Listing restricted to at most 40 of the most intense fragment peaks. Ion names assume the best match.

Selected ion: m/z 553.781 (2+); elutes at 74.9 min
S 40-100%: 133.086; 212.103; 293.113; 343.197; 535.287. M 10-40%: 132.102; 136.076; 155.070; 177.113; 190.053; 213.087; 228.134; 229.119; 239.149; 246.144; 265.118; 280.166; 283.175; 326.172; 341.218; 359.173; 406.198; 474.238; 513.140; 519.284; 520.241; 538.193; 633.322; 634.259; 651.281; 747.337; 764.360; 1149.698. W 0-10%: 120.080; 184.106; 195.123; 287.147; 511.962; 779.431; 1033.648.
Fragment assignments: 132.10 [y1] | 246.14 [y2] | 343.20 [y3] | 474.24 [y4] | 293.11 [b2] | 406.20 [b3] | 519.28 [b4] | 633.32 [b5] | 764.36 [b6] | 228.13 [y2-18] | 229.12 [y2-17] | 326.17 [y3-17] | 747.34 [b6-17] | 265.12 [a2] | 184.11 [int. PN-28] | 212.10 [int. PN] | 341.22 [int. ILN] | 359.17 [int. LNM] | 136.08 [Imm-Y]
Proposed peptide: YEILNMPNL
Confidence in the match: high
Formula: C50H79N11O15S
Share of listed intensity explained: 62%
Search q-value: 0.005
Taxon: Staphylococcus aureus
Neutral mass: 1105.547 Da
Order taken from the database: Y1-E2

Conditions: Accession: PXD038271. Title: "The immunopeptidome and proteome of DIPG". The sample comes from Homo sapiens. No protease was added before measurement.